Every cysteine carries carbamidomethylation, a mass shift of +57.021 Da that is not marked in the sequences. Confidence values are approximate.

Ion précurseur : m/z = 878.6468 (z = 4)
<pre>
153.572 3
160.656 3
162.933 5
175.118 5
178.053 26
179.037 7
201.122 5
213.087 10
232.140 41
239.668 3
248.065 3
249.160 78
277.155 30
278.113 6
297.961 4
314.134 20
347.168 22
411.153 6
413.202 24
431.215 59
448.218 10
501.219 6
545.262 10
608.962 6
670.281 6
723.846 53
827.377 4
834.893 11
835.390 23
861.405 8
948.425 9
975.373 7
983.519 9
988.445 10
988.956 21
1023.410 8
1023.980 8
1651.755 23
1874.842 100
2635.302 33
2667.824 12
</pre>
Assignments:
* 175.118 = y1
* 232.140 = y2
* 347.168 = y3
* 670.281 = y6
* 723.846 = y12^2+
* 1874.842 = y16
* 988.445 = y17^2+
* 277.155 = b2
* 948.425 = b9
* 249.160 = a2
* 201.122 = internal VT
* 314.134 = internal PSE
Assignment: YIAADKDGNVTGDSETPSEDCRFVITAHDDGR 90%
Chemical formula: C145H223N43O57S | Calculated monoisotopic mass: 3510.5594 Da | Error: -0.4 ppm | Cleavages seen: 9 of 31 | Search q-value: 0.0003

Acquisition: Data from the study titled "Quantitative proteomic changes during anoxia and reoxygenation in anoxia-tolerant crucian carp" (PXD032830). The study asks how the proteome of the anoxia-tolerant crucian carp responds to anoxia and reoxygenation. Brain, heart and liver from fish kept in normoxia, five days of anoxia, or five days of anoxia plus one day of reoxygenation (six fish per group) were analysed by label-free proteomics. The peptides result from digestion with trypsin. The mass spectrometer used for acquisition was Q Exactive.